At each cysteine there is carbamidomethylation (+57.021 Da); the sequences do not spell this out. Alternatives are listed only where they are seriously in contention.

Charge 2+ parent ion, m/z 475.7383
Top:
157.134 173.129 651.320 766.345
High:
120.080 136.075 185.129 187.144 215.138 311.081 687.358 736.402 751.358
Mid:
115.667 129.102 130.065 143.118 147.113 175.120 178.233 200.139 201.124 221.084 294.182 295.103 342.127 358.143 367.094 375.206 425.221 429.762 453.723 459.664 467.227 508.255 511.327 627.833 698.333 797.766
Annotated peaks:
120.080  immonium F
129.102  y1-H2O+
147.113  y1+
157.134  a2+
185.129  b2+
294.182  y2+
358.143  internal PEM
425.221  y3+
467.227  precursor-NH3++
651.320  y5+
766.345  y6+
Top candidate: AIDPEMFK
Confidence: 99%
Modifications: none; Theoretical neutral mass: 949.4579 Da; Error: +4.4 ppm; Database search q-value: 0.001; Measured neutral mass: 949.462 Da; Residues the ladder does not order: A1-I2, P4-E5

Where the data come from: Digestion protease: trypsin. Note that the data were acquired on Orbitrap Fusion Lumos with HCD fragmentation.